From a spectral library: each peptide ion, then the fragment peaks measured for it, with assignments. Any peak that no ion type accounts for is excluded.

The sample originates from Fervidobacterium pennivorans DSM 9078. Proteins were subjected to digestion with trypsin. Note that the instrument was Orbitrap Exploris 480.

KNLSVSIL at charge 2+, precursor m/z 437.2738
132.10 1000 <y_1>; 226.12 153 <b_2-NH3>; 227.18 100 <y_2-H2O>; 243.14 87 <b_2>; 245.18 102 <y_2>; 306.18 44 <b_6-H2O^2+>
339.20 57 <b_3-NH3>; 356.23 74 <b_3>; 425.25 112 <b_4-H2O>; 426.24 41 <b_4-NH3>; 443.26 112 <b_4>; 524.32 60 <b_5-H2O>
542.33 163 <b_5>; 601.36 57 <a_6>; 611.35 348 <b_6-H2O>; 629.35 383 <b_6>; 714.44 48 <a_7>; 724.43 84 <b_7-H2O>
742.43 249 <b_7>
Confidence in the match: 0.99

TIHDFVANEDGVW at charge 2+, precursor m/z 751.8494
120.08 308 <immonium F>; 159.09 401 <immonium W>; 187.14 248 <a_2>; 197.13 467 <b_2-H2O>; 205.10 1000 <y_1>; 215.14 161 <b_2>
304.17 113 <y_2>; 352.20 159 <b_3>; 467.22 235 <b_4>; 586.30 104 <a_5>; 614.29 444 <b_5>; 685.37 116 <a_6>
695.35 95 <b_6-H2O>; 713.36 502 <b_6>; 784.40 343 <b_7>; 898.44 260 <b_8>; 1182.51 157 <b_11-NH3>; 1199.53 652 <b_11>
1270.60 100 <a_12>; 1298.59 138 <b_12>
Confidence in the match: 0.99